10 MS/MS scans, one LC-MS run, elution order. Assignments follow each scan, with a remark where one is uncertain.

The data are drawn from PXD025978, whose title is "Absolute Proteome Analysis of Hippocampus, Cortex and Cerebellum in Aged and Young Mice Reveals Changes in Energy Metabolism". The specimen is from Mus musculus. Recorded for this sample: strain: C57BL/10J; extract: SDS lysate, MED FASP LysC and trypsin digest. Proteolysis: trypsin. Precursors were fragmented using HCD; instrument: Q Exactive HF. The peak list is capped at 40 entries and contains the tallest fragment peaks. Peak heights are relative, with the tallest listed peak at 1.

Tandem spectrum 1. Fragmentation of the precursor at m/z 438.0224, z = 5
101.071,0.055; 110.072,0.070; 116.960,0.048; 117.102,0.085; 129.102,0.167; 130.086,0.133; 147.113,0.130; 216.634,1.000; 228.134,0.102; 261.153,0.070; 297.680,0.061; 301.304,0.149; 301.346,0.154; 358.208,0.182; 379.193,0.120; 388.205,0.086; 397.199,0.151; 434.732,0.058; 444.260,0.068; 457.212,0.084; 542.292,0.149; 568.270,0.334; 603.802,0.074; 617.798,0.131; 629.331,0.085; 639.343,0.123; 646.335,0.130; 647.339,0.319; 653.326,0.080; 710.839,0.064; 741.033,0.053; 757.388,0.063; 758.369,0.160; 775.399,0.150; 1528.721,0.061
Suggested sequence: NRADHRSSPNVANQPPSPGGK 0.90
Bonds covered: 9 of 20 | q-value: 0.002 | Protein match: Afadin (Afdn, Q9QZQ1)
Fragment assignments:
101.071,0.055 Q immonium; 110.072,0.070 H immonium; 116.960,0.048 ?; 117.102,0.085 ?; 129.102,0.167 y1-H2O; 130.086,0.133 y1-NH3; 147.113,0.130 y1; 216.634,1.000 ?; 228.134,0.102 ?; 261.153,0.070 y3; 297.680,0.061 ?; 301.304,0.149 ?; 301.346,0.154 ?; 358.208,0.182 y4; 379.193,0.120 ?; 388.205,0.086 ?; 397.199,0.151 ?; 434.732,0.058 ?; 444.260,0.068 ?; 457.212,0.084 b4; 542.292,0.149 y6; 568.270,0.334 b10²⁺; 603.802,0.074 ?; 617.798,0.131 b11²⁺; 629.331,0.085 ?; 639.343,0.123 y7; 646.335,0.130 ?; 647.339,0.319 ?; 653.326,0.080 b12²⁺; 710.839,0.064 ?; 741.033,0.053 ?; 757.388,0.063 ?; 758.369,0.160 ?; 775.399,0.150 ?; 1528.721,0.061 ?

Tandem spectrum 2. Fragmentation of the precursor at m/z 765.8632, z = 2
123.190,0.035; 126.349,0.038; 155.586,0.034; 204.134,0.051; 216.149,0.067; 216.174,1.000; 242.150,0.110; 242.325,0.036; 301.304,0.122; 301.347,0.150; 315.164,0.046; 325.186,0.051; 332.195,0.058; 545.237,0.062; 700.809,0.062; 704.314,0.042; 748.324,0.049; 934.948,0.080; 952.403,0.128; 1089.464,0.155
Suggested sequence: LQTVHASSDMEQGK 0.90
Bonds covered: 5 of 13 | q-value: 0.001 | Protein match: EH domain-binding protein 1 (Ehbp1, Q69ZW3)
Fragment assignments:
123.190,0.035 ?; 126.349,0.038 ?; 155.586,0.034 ?; 204.134,0.051 y2; 216.149,0.067 ?; 216.174,1.000 ?; 242.150,0.110 b2; 242.325,0.036 ?; 301.304,0.122 ?; 301.347,0.150 ?; 315.164,0.046 y3-NH3; 325.186,0.051 b3-H2O; 332.195,0.058 y3; 545.237,0.062 y10²⁺; 700.809,0.062 y13-NH3²⁺; 704.314,0.042 ?; 748.324,0.049 ?; 934.948,0.080 ?; 952.403,0.128 y9; 1089.464,0.155 y10

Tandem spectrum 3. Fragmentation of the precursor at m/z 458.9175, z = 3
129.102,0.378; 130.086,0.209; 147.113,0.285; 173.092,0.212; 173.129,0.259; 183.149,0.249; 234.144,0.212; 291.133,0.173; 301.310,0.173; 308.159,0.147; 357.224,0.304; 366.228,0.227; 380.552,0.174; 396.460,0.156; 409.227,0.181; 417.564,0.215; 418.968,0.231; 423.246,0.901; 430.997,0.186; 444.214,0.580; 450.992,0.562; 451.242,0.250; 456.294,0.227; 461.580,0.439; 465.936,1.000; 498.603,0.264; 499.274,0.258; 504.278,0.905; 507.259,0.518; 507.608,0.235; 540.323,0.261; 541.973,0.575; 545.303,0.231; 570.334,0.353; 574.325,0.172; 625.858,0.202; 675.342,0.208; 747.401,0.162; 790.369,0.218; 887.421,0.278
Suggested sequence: SRLVNTNENLSK 0.90
Bonds covered: 5 of 11 | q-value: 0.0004 | Protein match: Vesicle transport through interaction with t-SNAREs homolog 1B (Vti1b, O88384)
Fragment assignments:
129.102,0.378 y1-H2O; 130.086,0.209 y1-NH3; 147.113,0.285 y1; 173.092,0.212 ?; 173.129,0.259 ?; 183.149,0.249 ?; 234.144,0.212 y2; 291.133,0.173 ?; 301.310,0.173 ?; 308.159,0.147 ?; 357.224,0.304 b3; 366.228,0.227 ?; 380.552,0.174 ?; 396.460,0.156 ?; 409.227,0.181 ?; 417.564,0.215 ?; 418.968,0.231 ?; 423.246,0.901 ?; 430.997,0.186 ?; 444.214,0.580 ?; 450.992,0.562 ?; 451.242,0.250 ?; 456.294,0.227 b4; 461.580,0.439 ?; 465.936,1.000 ?; 498.603,0.264 ?; 499.274,0.258 ?; 504.278,0.905 ?; 507.259,0.518 ?; 507.608,0.235 ?; 540.323,0.261 ?; 541.973,0.575 ?; 545.303,0.231 ?; 570.334,0.353 b5; 574.325,0.172 ?; 625.858,0.202 ?; 675.342,0.208 ?; 747.401,0.162 ?; 790.369,0.218 ?; 887.421,0.278 ?

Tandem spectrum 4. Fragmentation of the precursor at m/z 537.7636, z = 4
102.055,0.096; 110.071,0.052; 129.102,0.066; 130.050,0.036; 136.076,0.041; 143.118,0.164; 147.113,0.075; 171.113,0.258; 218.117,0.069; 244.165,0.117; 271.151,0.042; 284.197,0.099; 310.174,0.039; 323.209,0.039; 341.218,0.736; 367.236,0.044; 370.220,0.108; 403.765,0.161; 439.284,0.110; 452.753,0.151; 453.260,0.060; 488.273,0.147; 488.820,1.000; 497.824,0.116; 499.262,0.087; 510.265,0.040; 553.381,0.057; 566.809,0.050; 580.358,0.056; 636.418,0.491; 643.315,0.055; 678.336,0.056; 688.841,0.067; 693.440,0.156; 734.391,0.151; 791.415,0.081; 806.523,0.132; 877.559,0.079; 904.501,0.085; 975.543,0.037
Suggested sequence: RNVESGEDELTSRLDHYK 0.90
Bonds covered: 9 of 17 | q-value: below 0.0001 | Protein match: Serine/threonine-protein phosphatase PGAM5, mitochondrial (Pgam5, Q8BX10)
Fragment assignments:
102.055,0.096 E immonium; 110.071,0.052 H immonium; 129.102,0.066 y1-H2O; 130.050,0.036 ?; 136.076,0.041 Y immonium; 143.118,0.164 ?; 147.113,0.075 y1; 171.113,0.258 ?; 218.117,0.069 ?; 244.165,0.117 ?; 271.151,0.042 b2; 284.197,0.099 ?; 310.174,0.039 y2; 323.209,0.039 ?; 341.218,0.736 ?; 367.236,0.044 ?; 370.220,0.108 b3; 403.765,0.161 ?; 439.284,0.110 ?; 452.753,0.151 ?; 453.260,0.060 ?; 488.273,0.147 ?; 488.820,1.000 ?; 497.824,0.116 ?; 499.262,0.087 b4; 510.265,0.040 y8²⁺; 553.381,0.057 ?; 566.809,0.050 y9²⁺; 580.358,0.056 ?; 636.418,0.491 ?; 643.315,0.055 b6; 678.336,0.056 ?; 688.841,0.067 y11²⁺; 693.440,0.156 ?; 734.391,0.151 ?; 791.415,0.081 ?; 806.523,0.132 ?; 877.559,0.079 ?; 904.501,0.085 ?; 975.543,0.037 ?

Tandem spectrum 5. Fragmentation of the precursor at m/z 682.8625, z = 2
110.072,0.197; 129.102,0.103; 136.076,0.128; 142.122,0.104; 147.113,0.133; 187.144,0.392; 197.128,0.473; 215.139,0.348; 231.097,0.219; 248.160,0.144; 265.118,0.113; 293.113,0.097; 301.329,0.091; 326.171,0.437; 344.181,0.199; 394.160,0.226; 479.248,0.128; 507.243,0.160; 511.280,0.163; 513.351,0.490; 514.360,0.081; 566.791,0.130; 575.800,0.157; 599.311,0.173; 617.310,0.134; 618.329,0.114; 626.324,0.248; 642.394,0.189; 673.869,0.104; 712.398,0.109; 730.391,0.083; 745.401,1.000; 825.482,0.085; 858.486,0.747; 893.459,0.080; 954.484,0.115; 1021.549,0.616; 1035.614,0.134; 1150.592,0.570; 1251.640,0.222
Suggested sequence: ITEYLCEPLRK 0.99
Bonds covered: 8 of 10 | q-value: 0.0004
Fragment assignments:
110.072,0.197 ?; 129.102,0.103 y1-H2O; 136.076,0.128 Y immonium; 142.122,0.104 ?; 147.113,0.133 y1; 187.144,0.392 a2; 197.128,0.473 b2-H2O; 215.139,0.348 b2; 231.097,0.219 TE internal; 248.160,0.144 ?; 265.118,0.113 EY-CO internal; 293.113,0.097 EY internal; 301.329,0.091 ?; 326.171,0.437 b3-H2O; 344.181,0.199 b3; 394.160,0.226 TEY internal; 479.248,0.128 a4; 507.243,0.160 b4; 511.280,0.163 y8²⁺; 513.351,0.490 y4; 514.360,0.081 ?; 566.791,0.130 y9-H2O²⁺; 575.800,0.157 y9²⁺; 599.311,0.173 ?; 617.310,0.134 ?; 618.329,0.114 ?; 626.324,0.248 y10²⁺; 642.394,0.189 y5; 673.869,0.104 ?; 712.398,0.109 ?; 730.391,0.083 ?; 745.401,1.000 y6; 825.482,0.085 ?; 858.486,0.747 y7; 893.459,0.080 ?; 954.484,0.115 ?; 1021.549,0.616 y8; 1035.614,0.134 ?; 1150.592,0.570 y9; 1251.640,0.222 y10

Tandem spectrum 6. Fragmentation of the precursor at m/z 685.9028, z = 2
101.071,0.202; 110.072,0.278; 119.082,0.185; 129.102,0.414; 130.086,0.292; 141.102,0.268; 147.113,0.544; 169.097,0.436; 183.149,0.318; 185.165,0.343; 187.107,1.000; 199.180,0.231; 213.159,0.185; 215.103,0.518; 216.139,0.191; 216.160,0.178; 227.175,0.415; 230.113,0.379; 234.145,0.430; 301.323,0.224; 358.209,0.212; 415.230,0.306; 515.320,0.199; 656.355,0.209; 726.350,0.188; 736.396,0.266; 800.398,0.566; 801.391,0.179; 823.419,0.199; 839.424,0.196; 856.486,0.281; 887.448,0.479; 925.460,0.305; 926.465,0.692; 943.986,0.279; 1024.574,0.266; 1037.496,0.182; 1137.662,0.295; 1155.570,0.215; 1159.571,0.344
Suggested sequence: AVTSDRILPALSK 0.90
Bonds covered: 4 of 12 | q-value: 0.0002 | Protein match: Sodium/hydrogen exchanger 1 (Slc9a1, Q61165)
Fragment assignments:
101.071,0.202 ?; 110.072,0.278 ?; 119.082,0.185 ?; 129.102,0.414 y1-H2O; 130.086,0.292 y1-NH3; 141.102,0.268 ?; 147.113,0.544 y1; 169.097,0.436 ?; 183.149,0.318 ?; 185.165,0.343 ?; 187.107,1.000 ?; 199.180,0.231 ?; 213.159,0.185 ?; 215.103,0.518 ?; 216.139,0.191 ?; 216.160,0.178 ?; 227.175,0.415 ?; 230.113,0.379 ?; 234.145,0.430 y2; 301.323,0.224 ?; 358.209,0.212 ?; 415.230,0.306 ?; 515.320,0.199 y5; 656.355,0.209 ?; 726.350,0.188 ?; 736.396,0.266 ?; 800.398,0.566 ?; 801.391,0.179 ?; 823.419,0.199 ?; 839.424,0.196 ?; 856.486,0.281 b8; 887.448,0.479 ?; 925.460,0.305 ?; 926.465,0.692 ?; 943.986,0.279 ?; 1024.574,0.266 b10; 1037.496,0.182 ?; 1137.662,0.295 b11; 1155.570,0.215 ?; 1159.571,0.344 ?

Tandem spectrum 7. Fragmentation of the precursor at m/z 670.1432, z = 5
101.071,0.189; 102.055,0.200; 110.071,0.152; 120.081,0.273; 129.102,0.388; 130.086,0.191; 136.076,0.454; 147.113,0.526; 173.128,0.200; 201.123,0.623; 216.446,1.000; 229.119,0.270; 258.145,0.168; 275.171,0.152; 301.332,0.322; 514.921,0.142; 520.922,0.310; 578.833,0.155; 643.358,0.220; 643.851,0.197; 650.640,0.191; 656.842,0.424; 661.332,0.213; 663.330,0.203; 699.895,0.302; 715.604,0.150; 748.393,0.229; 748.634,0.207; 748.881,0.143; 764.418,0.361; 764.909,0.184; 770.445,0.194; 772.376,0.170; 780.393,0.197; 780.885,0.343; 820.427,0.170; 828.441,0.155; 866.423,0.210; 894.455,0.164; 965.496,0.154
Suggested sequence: DLEHAMLLRQHESMQELEFRHLNTIQK 0.90
Bonds covered: 9 of 26 | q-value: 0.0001 | Protein match: Serine/threonine-protein kinase TAO1 (Taok1, Q5F2E8)
Fragment assignments:
101.071,0.189 Q immonium; 102.055,0.200 E immonium; 110.071,0.152 H immonium; 120.081,0.273 F immonium; 129.102,0.388 y1-H2O; 130.086,0.191 y1-NH3; 136.076,0.454 ?; 147.113,0.526 y1; 173.128,0.200 ?; 201.123,0.623 a2; 216.446,1.000 ?; 229.119,0.270 b2; 258.145,0.168 y2-NH3; 275.171,0.152 y2; 301.332,0.322 ?; 514.921,0.142 ?; 520.922,0.310 b13³⁺; 578.833,0.155 y9²⁺; 643.358,0.220 y10²⁺; 643.851,0.197 ?; 650.640,0.191 ?; 656.842,0.424 ?; 661.332,0.213 ?; 663.330,0.203 ?; 699.895,0.302 y11²⁺; 715.604,0.150 ?; 748.393,0.229 ?; 748.634,0.207 ?; 748.881,0.143 ?; 764.418,0.361 y12²⁺; 764.909,0.184 ?; 770.445,0.194 ?; 772.376,0.170 b13-NH3²⁺; 780.393,0.197 ?; 780.885,0.343 b13²⁺; 820.427,0.170 ?; 828.441,0.155 y13²⁺; 866.423,0.210 ?; 894.455,0.164 ?; 965.496,0.154 ?

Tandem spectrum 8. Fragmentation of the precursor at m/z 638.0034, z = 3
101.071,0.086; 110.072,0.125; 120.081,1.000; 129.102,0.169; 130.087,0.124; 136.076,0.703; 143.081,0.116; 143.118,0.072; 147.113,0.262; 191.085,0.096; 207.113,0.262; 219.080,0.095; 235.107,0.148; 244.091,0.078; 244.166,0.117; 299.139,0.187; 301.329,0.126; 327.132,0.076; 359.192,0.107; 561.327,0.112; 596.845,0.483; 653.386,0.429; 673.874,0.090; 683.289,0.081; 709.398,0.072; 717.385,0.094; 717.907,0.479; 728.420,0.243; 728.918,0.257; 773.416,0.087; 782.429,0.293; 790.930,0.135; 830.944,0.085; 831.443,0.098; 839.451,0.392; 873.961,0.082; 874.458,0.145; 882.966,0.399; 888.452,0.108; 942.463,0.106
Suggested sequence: SMIFSPASRVYNGILEK 0.90
Bonds covered: 5 of 16 | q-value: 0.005 | Protein match: Stromal interaction molecule 2 (Stim2, P83093)
Fragment assignments:
101.071,0.086 ?; 110.072,0.125 ?; 120.081,1.000 F immonium; 129.102,0.169 y1-H2O; 130.087,0.124 y1-NH3; 136.076,0.703 Y immonium; 143.081,0.116 ?; 143.118,0.072 ?; 147.113,0.262 y1; 191.085,0.096 a2; 207.113,0.262 ?; 219.080,0.095 b2; 235.107,0.148 ?; 244.091,0.078 ?; 244.166,0.117 ?; 299.139,0.187 ?; 301.329,0.126 ?; 327.132,0.076 ?; 359.192,0.107 ?; 561.327,0.112 ?; 596.845,0.483 ?; 653.386,0.429 ?; 673.874,0.090 y12²⁺; 683.289,0.081 ?; 709.398,0.072 ?; 717.385,0.094 y13²⁺; 717.907,0.479 ?; 728.420,0.243 ?; 728.918,0.257 ?; 773.416,0.087 ?; 782.429,0.293 ?; 790.930,0.135 y14²⁺; 830.944,0.085 ?; 831.443,0.098 ?; 839.451,0.392 ?; 873.961,0.082 ?; 874.458,0.145 ?; 882.966,0.399 ?; 888.452,0.108 ?; 942.463,0.106 ?

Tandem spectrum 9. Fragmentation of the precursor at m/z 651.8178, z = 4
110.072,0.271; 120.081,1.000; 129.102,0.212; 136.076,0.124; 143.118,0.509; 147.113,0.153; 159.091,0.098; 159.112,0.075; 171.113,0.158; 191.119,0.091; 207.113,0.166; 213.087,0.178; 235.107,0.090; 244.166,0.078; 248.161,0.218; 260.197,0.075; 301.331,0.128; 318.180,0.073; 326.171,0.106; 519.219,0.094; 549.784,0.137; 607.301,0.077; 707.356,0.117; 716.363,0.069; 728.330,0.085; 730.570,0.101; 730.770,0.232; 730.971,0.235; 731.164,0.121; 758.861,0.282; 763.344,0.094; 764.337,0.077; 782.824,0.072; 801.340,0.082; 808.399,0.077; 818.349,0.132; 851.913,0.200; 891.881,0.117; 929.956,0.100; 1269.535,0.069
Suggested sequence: FSPDLWGVSVCTVDGQRHSIGDTK 0.90
Bonds covered: 10 of 23 | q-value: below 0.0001 | Protein match: Glutaminase kidney isoform, mitochondrial (Gls, D3Z7P3)
Fragment assignments:
110.072,0.271 H immonium; 120.081,1.000 F immonium; 129.102,0.212 y1-H2O; 136.076,0.124 ?; 143.118,0.509 IG-CO internal; 147.113,0.153 y1; 159.091,0.098 W immonium; 159.112,0.075 ?; 171.113,0.158 IG internal; 191.119,0.091 ?; 207.113,0.166 a2; 213.087,0.178 PD internal; 235.107,0.090 b2; 244.166,0.078 ?; 248.161,0.218 y2; 260.197,0.075 ?; 301.331,0.128 ?; 318.180,0.073 ?; 326.171,0.106 PDL internal; 519.219,0.094 ?; 549.784,0.137 y10²⁺; 607.301,0.077 y11²⁺; 707.356,0.117 y13²⁺; 716.363,0.069 ?; 728.330,0.085 ?; 730.570,0.101 ?; 730.770,0.232 ?; 730.971,0.235 ?; 731.164,0.121 ?; 758.861,0.282 y14²⁺; 763.344,0.094 ?; 764.337,0.077 ?; 782.824,0.072 ?; 801.340,0.082 ?; 808.399,0.077 y15²⁺; 818.349,0.132 ?; 851.913,0.200 y16²⁺; 891.881,0.117 ?; 929.956,0.100 y18²⁺; 1269.535,0.069 ?

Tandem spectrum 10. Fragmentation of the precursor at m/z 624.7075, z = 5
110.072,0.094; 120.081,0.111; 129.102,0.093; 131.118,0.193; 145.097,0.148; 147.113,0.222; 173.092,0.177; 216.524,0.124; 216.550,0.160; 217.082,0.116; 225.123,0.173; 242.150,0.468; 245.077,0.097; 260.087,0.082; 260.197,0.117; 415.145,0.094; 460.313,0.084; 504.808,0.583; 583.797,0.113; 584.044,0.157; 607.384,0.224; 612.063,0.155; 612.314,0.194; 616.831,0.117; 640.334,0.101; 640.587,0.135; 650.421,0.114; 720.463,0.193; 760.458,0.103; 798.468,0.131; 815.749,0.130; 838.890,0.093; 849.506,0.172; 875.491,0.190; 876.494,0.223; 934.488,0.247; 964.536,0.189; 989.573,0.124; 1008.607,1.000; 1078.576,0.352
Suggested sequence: ESTDEILGRSTFEEEGREVADITHALSK 0.60
Fragment assignments:
110.072,0.094 H immonium; 120.081,0.111 F immonium; 129.102,0.093 y1-H2O; 131.118,0.193 ?; 145.097,0.148 ?; 147.113,0.222 y1; 173.092,0.177 ?; 216.524,0.124 ?; 216.550,0.160 ?; 217.082,0.116 b2; 225.123,0.173 ?; 242.150,0.468 ?; 245.077,0.097 ?; 260.087,0.082 ?; 260.197,0.117 ?; 415.145,0.094 b4-H2O; 460.313,0.084 ?; 504.808,0.583 ?; 583.797,0.113 y11-NH3²⁺; 584.044,0.157 ?; 607.384,0.224 ?; 612.063,0.155 ?; 612.314,0.194 ?; 616.831,0.117 ?; 640.334,0.101 ?; 640.587,0.135 ?; 650.421,0.114 ?; 720.463,0.193 ?; 760.458,0.103 ?; 798.468,0.131 ?; 815.749,0.130 y22³⁺; 838.890,0.093 ?; 849.506,0.172 ?; 875.491,0.190 ?; 876.494,0.223 ?; 934.488,0.247 ?; 964.536,0.189 ?; 989.573,0.124 ?; 1008.607,1.000 ?; 1078.576,0.352 ?